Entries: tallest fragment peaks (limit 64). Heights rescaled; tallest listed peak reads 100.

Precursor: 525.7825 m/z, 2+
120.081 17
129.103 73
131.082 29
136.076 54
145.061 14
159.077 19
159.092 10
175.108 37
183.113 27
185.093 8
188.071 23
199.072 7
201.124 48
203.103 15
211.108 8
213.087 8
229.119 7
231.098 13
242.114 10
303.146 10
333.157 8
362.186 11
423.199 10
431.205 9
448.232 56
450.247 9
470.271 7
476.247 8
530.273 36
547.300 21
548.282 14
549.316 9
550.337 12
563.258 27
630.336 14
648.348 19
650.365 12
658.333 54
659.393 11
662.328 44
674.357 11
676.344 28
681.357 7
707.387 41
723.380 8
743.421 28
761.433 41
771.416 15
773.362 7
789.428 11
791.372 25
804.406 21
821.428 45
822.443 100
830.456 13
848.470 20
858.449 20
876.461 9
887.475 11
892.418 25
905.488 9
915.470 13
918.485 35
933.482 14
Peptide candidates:
1. EVYRQISGV, probability 0.99
Mods: none
Theoretical neutral mass: 1049.5506 Da
Share of listed intensity explained: 47%
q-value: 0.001
Protein: Integrin beta-4 (ITGB4, P16144)
Taxon: Homo sapiens
Neutral mass: 1049.550 Da
Residues whose order the peaks leave open: E1-V2
Ion assignments:
175.108  y2
659.393  y6
822.443  y7
229.119  b2
548.282  b4
676.344  b5
789.428  b6
876.461  b7
933.482  b8
211.108  b2-H2O
530.273  b4-H2O
658.333  b5-H2O
771.416  b6-H2O
858.449  b7-H2O
915.470  b8-H2O
201.124  a2
648.348  a5
761.433  a6
848.470  a7
905.488  a8
448.232  internal YRQ
547.300  internal VYRQ
136.076  imm. Y

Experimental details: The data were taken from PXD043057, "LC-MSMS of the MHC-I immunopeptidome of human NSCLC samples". Material from Homo sapiens was analysed. Sample details: material: lung tumor tissue; clinical group: non-small cell lung carcinoma; extract: MHC class I immunoprecipitation (W6/32), eluted peptides. Enzyme: none (no digestion step). Run on orbitrap.